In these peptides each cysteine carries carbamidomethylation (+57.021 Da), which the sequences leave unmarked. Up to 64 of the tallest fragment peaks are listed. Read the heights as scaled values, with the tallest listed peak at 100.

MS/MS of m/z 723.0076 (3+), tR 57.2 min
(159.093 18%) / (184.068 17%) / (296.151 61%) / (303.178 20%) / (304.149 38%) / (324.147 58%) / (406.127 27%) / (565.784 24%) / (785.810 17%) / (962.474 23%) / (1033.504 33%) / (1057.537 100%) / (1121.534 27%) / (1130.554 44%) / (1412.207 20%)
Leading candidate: M(+15.99)EEFKDQLPADECNK(+56.03)LK, unlikely, 30%
Matched peaks:
(159.093 18%) (n/a) / (184.068 17%) (n/a) / (296.151 61%) (n/a) / (303.178 20%) (n/a) / (304.149 38%) (n/a) / (324.147 58%) (n/a) / (406.127 27%) (b3+) / (565.784 24%) (y9++) / (785.810 17%) (n/a) / (962.474 23%) (y7+) / (1033.504 33%) (y8+) / (1057.537 100%) (n/a) / (1121.534 27%) (n/a) / (1130.554 44%) (y9+) / (1412.207 20%) (n/a)

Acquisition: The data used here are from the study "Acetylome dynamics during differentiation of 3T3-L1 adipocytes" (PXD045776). Sample: Mus musculus. Sample details: strain: 3T3-L1; material: differentiating adipocyte cells; extract: acetyl-lysine peptide immunoaffinity enrichment. The sample was digested using trypsin. Spectrometer: Q Exactive HF.